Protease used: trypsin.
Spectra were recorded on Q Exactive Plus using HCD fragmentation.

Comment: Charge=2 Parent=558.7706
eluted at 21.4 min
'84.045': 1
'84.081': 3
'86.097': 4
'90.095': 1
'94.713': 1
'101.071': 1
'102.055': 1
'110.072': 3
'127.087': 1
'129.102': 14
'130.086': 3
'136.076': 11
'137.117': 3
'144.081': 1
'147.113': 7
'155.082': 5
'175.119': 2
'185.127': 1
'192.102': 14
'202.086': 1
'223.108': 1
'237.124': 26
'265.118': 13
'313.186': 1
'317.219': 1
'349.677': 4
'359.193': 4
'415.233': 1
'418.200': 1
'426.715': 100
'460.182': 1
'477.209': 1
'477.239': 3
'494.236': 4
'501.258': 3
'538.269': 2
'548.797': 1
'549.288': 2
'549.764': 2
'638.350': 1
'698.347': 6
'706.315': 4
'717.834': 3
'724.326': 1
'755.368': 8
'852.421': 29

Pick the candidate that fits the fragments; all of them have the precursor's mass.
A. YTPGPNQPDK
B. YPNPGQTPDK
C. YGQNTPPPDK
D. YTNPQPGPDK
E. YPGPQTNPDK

Answer: A
Count of matched b and y ions: 9 for A, 3 for B, 3 for C, 6 for D and 3 for E.

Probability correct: 0.99
Marked peaks: 84.045 is imm. Q-NH3 | 84.081 is imm. K-NH3 | 101.071 is imm. Q | 127.087 is internal-PG-CO | 129.102 is y1-H2O+ | 130.086 is y1-NH3+ | 136.076 is imm. Y | 147.113 is y1+ | 155.082 is internal-PG | 237.124 is a2+ | 265.118 is b2+ | 349.677 is y6++ | 359.193 is y3+ | 418.200 is y8-NH3++ | 426.715 is y8++ | 477.239 is y9++ | 494.236 is internal-PGPNQ | 549.764 is prec-H2O++ | 698.347 is y6+ | 755.368 is y7+ | 852.421 is y8+